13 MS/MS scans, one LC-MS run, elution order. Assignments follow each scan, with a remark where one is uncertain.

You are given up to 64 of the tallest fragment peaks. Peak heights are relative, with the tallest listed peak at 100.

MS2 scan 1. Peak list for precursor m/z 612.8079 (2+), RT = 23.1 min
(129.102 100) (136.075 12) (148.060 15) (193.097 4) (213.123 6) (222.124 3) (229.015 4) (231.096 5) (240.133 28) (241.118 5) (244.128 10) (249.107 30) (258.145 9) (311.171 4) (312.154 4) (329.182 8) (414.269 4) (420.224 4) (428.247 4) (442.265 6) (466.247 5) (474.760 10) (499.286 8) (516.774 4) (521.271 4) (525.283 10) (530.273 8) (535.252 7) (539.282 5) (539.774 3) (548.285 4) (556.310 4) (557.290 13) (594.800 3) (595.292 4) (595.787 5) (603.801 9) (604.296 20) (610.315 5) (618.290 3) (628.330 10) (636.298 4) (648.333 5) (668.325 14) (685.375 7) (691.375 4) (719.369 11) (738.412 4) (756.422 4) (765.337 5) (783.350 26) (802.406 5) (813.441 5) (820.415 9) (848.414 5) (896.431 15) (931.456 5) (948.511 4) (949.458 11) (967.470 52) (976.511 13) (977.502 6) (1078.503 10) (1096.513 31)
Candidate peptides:
* KEAIDKAGYTE (99%)
Formula: C53H85N13O20
Precursor error: -1.7 ppm
Matched intensity: 60%
Bond coverage: 9 of 10
Neutral mass: 1223.601 Da
Identified fragments:
136.075 → immonium Y
148.060 → y1
231.096 → y2-18
240.133 → b2-18
241.118 → b2-17
244.128 → internal DK
249.107 → y2
258.145 → b2
311.171 → b3-18
312.154 → b3-17
329.182 → b3
414.269 → a4
420.224 → internal KAGY
428.247 → internal AIDK
442.265 → b4
530.273 → b10-18^2+
539.282 → b10^2+
557.290 → b5
603.801 → precursor-18^2+
604.296 → precursor-17^2+
668.325 → y6
738.412 → b7-18
756.422 → b7
765.337 → y7-18
783.350 → y7
813.441 → b8
896.431 → y8
948.511 → a9
949.458 → y9-18
967.470 → y9
976.511 → b9
1078.503 → y10-18
1096.513 → y10

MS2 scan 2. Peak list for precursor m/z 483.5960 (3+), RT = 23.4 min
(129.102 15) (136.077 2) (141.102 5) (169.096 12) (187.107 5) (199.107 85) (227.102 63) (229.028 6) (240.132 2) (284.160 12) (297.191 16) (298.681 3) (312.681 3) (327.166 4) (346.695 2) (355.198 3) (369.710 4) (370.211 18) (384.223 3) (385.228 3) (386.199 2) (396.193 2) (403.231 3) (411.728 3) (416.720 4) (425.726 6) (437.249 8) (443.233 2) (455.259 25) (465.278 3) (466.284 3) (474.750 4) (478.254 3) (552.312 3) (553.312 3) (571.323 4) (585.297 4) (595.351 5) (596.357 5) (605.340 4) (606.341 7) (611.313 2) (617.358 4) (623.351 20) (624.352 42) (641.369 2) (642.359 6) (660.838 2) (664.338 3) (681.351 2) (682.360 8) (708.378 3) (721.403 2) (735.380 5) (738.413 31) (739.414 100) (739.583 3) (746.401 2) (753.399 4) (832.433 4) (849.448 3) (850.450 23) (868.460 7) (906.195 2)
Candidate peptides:
* KVKAEM(+15.99)ETLVRE (90%)
Formula: C61H109N17O21S
Precursor error: -3.0 ppm
Matched intensity: 5%
Bond coverage: 5 of 11
Neutral mass: 1447.766 Da
Identified fragments:
386.199 → y3-17
403.231 → y3
416.720 → b7^2+
611.313 → y10^2+
617.358 → y5
642.359 → b11-18^2+
660.838 → y11^2+
746.401 → y6
832.433 → b7
Probable co-eluting peptide: PEPAKSAPAP (2+), giving y2 187.107, b2 227.102, y3 284.160, y4 355.198, y8 738.413, b9 849.448

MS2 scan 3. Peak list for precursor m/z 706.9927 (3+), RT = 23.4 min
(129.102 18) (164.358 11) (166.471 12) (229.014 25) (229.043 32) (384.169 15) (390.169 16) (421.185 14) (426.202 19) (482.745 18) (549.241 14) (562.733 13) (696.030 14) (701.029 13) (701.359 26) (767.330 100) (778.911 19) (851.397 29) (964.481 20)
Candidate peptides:
* KVHENENIGTTEPGEHQEA (60%)
Neutral mass: 2117.956 Da
Identified fragments:
384.169 → y7^2+
421.185 → internal PGEH
426.202 → b7^2+
482.745 → b8^2+
549.241 → internal PGEHQ
767.330 → y7
851.397 → b7
964.481 → b8

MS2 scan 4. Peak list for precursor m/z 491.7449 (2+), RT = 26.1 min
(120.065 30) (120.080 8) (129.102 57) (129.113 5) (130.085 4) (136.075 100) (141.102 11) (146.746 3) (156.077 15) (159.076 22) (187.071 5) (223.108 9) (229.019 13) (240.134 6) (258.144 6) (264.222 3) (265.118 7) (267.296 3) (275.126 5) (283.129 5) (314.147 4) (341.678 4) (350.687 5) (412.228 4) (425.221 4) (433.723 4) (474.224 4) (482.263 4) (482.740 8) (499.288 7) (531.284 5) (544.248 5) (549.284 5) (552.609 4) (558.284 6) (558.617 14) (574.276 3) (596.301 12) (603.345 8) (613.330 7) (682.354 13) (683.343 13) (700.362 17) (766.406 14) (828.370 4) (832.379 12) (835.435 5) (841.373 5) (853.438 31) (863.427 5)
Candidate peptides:
* KEQLNSYT (99%)
Formula: C42H67N11O16
Precursor error: -1.5 ppm
Matched intensity: 46%
Bond coverage: 5 of 7
Neutral mass: 981.475 Da
Identified fragments:
120.065 → y1
136.075 → immonium Y
240.134 → b2-18
258.144 → b2
265.118 → y2-18
283.129 → y2
341.678 → b6-18^2+
350.687 → b6^2+
482.263 → b4-17
482.740 → precursor-18^2+
499.288 → b4
596.301 → b5-17
613.330 → b5
682.354 → b6-18
683.343 → b6-17
700.362 → b6
835.435 → a7
863.427 → b7

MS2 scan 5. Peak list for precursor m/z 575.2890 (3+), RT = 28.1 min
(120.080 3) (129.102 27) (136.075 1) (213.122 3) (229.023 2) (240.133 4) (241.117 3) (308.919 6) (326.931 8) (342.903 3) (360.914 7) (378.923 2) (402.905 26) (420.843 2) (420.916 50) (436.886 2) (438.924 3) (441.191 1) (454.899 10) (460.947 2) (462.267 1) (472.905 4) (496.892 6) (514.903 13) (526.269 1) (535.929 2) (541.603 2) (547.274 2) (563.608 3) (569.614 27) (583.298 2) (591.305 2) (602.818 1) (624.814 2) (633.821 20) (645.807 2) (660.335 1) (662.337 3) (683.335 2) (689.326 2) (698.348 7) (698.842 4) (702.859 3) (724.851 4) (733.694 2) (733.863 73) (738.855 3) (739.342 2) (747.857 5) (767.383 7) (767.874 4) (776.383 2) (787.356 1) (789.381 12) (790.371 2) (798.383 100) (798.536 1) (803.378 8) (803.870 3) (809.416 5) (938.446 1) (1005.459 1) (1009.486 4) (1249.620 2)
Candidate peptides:
* KEAETRAEFAERSVT (99%)
Formula: C72H118N22O27
Precursor error: -4.9 ppm
Matched intensity: 53%
Bond coverage: 11 of 14
Neutral mass: 1722.845 Da
Identified fragments:
120.080 → immonium F
240.133 → b2-18
241.117 → b2-17
441.191 → b4-17
462.267 → y4
569.614 → precursor-17^3+
583.298 → y10^2+
591.305 → y5
624.814 → y11-18^2+
633.821 → y11^2+
662.337 → y6
689.326 → y12-18^2+
698.348 → y12^2+
724.851 → y13-18^2+
733.863 → y13^2+
789.381 → y14-18^2+
798.383 → y14^2+
809.416 → y7
938.446 → y8
1009.486 → y9
1249.620 → y11-17

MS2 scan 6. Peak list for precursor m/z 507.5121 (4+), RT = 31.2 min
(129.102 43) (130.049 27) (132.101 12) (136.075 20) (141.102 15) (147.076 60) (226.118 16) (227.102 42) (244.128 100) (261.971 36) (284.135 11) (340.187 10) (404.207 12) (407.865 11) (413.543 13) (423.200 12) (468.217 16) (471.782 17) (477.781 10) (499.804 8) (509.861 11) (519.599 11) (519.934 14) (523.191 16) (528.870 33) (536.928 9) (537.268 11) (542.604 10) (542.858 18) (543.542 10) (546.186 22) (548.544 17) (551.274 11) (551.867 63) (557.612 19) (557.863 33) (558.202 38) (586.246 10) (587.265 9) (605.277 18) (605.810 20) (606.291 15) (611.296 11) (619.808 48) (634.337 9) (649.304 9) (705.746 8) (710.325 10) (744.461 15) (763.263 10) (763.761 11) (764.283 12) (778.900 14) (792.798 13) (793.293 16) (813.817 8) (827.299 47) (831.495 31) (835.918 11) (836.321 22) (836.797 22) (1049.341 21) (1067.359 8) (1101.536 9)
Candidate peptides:
* KRTYEEGLKHEANNPQL (90%)
Formula: C87H139N27O29
Precursor error: -1.9 ppm
Matched intensity: 10%
Bond coverage: 4 of 16
Neutral mass: 2026.019 Da
Identified fragments:
132.101 → y1
136.075 → immonium Y
340.187 → y3-17
404.207 → b6^2+
519.599 → b13^3+
519.934 → b13^3+ isotope
557.612 → b14^3+
778.900 → b13^2+
835.918 → b14^2+

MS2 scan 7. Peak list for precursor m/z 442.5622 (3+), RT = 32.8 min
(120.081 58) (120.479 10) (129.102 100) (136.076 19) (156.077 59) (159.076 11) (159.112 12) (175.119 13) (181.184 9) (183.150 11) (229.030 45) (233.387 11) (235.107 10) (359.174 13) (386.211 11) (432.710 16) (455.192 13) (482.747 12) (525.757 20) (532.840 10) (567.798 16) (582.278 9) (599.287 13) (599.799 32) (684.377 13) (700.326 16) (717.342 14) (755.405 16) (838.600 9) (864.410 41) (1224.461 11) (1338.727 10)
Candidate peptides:
* KFSVFYRNQH (99%)
Formula: C62H88N18O15
Precursor error: -2.2 ppm
Matched intensity: 40%
Bond coverage: 5 of 9
Neutral mass: 1324.665 Da
Identified fragments:
120.081 → immonium F
136.076 → immonium Y
156.077 → y1
235.107 → internal FS
359.174 → y5^2+
432.710 → y6^2+
525.757 → y8^2+
599.287 → y9^2+
717.342 → y5
864.410 → y6

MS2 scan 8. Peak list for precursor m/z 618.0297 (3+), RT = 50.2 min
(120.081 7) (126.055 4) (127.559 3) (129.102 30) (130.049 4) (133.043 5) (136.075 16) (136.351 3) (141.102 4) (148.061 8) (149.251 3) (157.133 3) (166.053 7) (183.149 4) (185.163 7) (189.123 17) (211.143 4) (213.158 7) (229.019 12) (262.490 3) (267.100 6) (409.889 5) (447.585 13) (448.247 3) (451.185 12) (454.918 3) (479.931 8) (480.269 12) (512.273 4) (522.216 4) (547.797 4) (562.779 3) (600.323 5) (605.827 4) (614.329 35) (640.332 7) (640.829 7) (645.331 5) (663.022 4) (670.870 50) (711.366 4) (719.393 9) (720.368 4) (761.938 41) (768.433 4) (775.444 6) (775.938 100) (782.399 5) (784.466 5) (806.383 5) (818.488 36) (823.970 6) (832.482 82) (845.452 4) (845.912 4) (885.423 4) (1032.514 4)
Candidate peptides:
* KVRTASGQRQDLPILVA (90%)
Formula: C80H142N26O24
Precursor error: -0.9 ppm
Matched intensity: 48%
Bond coverage: 5 of 16
Neutral mass: 1851.067 Da
Identified fragments:
185.163 → internal LV-28
189.123 → y2
211.143 → b2-17
213.158 → internal LV
614.329 → b11^2+
670.870 → b12^2+
719.393 → b13^2+
775.938 → b14^2+
823.970 → b15-17^2+
832.482 → b15^2+

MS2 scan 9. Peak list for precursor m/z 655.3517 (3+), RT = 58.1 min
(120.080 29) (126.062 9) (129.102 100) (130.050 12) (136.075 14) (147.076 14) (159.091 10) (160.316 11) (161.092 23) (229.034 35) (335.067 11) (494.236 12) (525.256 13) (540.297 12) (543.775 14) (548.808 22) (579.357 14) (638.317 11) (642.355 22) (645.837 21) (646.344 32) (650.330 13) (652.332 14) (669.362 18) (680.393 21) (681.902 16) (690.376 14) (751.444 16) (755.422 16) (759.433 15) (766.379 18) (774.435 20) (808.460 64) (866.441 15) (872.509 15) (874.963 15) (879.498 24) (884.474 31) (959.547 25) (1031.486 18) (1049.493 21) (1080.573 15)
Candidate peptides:
* KVDVEALENSAGATYIRK (90%)
Formula: C85H142N24O29
Precursor error: -2.1 ppm
Matched intensity: 43%
Bond coverage: 8 of 17
Neutral mass: 1963.033 Da
Identified fragments:
129.102 → y1-18
136.075 → immonium Y
579.357 → y4
642.355 → b6
680.393 → y5
751.444 → y6
755.422 → b7
766.379 → b15-17^2+
808.460 → y7
866.441 → b8-18
879.498 → y8
884.474 → b8
1080.573 → y10

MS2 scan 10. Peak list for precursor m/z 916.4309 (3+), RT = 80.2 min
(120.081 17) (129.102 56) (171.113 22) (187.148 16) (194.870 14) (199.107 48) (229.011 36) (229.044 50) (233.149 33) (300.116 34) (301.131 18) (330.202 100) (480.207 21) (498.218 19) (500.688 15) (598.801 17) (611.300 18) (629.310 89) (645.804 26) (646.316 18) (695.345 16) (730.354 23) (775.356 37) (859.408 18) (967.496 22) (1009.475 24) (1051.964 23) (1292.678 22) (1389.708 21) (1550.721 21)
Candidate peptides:
* KAFQYVETHGEVC(+57.02)PANWTPDSPTI (90%)
Formula: C123H179N31O39S
Precursor error: +0.4 ppm
Matched intensity: 63%
Bond coverage: 9 of 23
Neutral mass: 2746.271 Da
Identified fragments:
120.081 → immonium F
171.113 → internal TP-28
199.107 → internal TP
233.149 → y2
300.116 → internal PDS
301.131 → internal NW
330.202 → y3
498.218 → internal PDSPT
611.300 → y6-18
629.310 → y6
645.804 → b11^2+
695.345 → b12^2+
730.354 → y7
775.356 → b13^2+
859.408 → b15^2+
967.496 → b8
1009.475 → b17^2+

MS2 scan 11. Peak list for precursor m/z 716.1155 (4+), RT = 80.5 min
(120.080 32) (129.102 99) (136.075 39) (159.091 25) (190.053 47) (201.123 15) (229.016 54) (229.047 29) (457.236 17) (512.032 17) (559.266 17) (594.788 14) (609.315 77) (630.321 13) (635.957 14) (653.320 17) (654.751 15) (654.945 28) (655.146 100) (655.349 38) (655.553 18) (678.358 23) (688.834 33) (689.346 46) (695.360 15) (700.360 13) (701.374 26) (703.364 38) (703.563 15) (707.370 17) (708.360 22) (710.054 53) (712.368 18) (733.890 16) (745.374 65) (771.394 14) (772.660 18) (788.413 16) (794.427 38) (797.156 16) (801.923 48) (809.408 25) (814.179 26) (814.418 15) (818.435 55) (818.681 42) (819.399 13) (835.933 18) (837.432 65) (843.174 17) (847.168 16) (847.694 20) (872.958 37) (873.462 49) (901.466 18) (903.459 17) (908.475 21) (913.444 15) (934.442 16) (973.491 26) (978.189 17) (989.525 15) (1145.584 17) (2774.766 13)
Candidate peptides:
* KKSESEVEEAAAIIAQRPDNPREFF (99%)
Formula: C125H197N35O42
Precursor error: -0.9 ppm
Matched intensity: 32%
Bond coverage: 11 of 24
Neutral mass: 2860.433 Da
Identified fragments:
120.080 → immonium F
129.102 → b2^2+
559.266 → b10^2+
594.788 → b11^2+
653.320 → y10^2+
688.834 → y11^2+
689.346 → b6
695.360 → y5
745.374 → y12^2+
771.394 → b7-17
788.413 → b7
801.923 → y13^2+
837.432 → y14^2+
872.958 → y15^2+
873.462 → y15^2+ isotope
908.475 → y16^2+

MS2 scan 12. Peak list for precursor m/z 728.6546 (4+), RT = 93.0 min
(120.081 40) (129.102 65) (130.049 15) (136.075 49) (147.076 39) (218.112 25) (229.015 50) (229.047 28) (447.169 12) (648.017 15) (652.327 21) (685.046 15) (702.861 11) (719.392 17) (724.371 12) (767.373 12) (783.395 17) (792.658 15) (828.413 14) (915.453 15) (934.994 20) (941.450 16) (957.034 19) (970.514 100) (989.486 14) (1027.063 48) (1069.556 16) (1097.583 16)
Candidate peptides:
* KKPM(+15.99)VVLGSSALQRNDGAAILAAVSSIAQ (60%)
Neutral mass: 2910.589 Da
Identified fragments:
129.102 → b2^2+
130.049 → y1-17
147.076 → y1
218.112 → y2
685.046 → b20^3+
934.994 → b18^2+
970.514 → b19^2+
1027.063 → b20^2+
1097.583 → b11-17

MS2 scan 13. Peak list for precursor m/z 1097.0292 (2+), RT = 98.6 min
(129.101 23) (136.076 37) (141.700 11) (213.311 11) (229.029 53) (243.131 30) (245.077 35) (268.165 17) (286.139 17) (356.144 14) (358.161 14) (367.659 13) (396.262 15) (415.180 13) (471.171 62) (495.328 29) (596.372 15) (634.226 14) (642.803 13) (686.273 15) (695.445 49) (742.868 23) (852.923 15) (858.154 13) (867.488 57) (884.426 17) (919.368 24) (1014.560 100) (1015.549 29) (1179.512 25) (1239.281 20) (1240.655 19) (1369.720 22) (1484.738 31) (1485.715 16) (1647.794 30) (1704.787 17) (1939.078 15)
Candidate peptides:
* KPAVVTVGDFPEEDYGLDEI (99%)
Formula: C99H149N21O35
Precursor error: -3.9 ppm
Matched intensity: 70%
Bond coverage: 11 of 19
Neutral mass: 2192.044 Da
Identified fragments:
136.076 → immonium Y
243.131 → y2-18
245.077 → internal ED
268.165 → internal PAV
286.139 → internal GLD
356.144 → internal PEE
358.161 → y3-18
396.262 → b4
415.180 → internal GLDE
471.171 → internal PEED
495.328 → b5
596.372 → b6
695.445 → b7
742.868 → b14^2+
852.923 → b16^2+
867.488 → b9
1014.560 → b10
1179.512 → y10
1240.655 → b12
1369.720 → b13
1484.738 → b14
1647.794 → b15
1704.787 → b16

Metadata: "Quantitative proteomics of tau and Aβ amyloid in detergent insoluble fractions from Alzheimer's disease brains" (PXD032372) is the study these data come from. Source organism: Homo sapiens. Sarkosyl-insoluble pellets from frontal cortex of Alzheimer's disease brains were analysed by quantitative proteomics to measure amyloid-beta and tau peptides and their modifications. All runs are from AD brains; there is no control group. The peptides result from digestion with Lys-N. MS/MS on Orbitrap Eclipse, fragmentation by HCD.